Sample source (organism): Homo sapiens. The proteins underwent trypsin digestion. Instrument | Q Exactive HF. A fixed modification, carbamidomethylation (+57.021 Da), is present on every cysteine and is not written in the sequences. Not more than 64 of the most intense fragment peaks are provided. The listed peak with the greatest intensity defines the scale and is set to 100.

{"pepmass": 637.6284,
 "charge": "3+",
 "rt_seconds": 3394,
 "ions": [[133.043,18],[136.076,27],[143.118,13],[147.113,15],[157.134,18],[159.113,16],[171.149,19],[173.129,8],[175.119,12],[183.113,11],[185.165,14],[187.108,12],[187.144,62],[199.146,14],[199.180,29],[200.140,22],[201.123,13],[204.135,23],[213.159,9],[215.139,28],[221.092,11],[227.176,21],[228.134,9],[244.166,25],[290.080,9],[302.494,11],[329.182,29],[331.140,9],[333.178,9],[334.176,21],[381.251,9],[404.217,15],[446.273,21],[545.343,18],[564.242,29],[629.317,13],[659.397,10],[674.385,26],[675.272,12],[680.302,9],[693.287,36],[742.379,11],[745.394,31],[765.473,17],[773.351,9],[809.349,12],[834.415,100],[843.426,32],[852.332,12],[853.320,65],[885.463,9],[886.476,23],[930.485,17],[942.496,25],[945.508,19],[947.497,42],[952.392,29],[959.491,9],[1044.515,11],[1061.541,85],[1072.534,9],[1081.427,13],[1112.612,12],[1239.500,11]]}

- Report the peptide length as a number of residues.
  It contains 17 residues.

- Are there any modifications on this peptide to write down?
  Yes. What should be reported: deamidation on Q12.

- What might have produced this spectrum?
  LLATLCSAEVCQ(deam)CAEGK, 99%

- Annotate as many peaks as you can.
  133.043 imm C(cam)
147.113 y1+
187.108 y2-NH3+
199.180 a2+
204.135 y2+
227.176 b2+
333.178 y3+
381.251 b4-H2O+
404.217 y4+
564.242 y5+
675.272 y6-H2O+
693.287 y6+
853.320 y7+
952.392 y8+
959.491 b9+
1081.427 y9+
1239.500 y11+

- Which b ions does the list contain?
  b2 and b9.

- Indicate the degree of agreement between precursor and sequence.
  Using the theoretical m/z of 637.6267, one obtains an error of +2.6 ppm.

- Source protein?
  Complement C4-A (C4A, P0C0L4), residues 1578 to 1594; it is shared, with other genes numbering 1.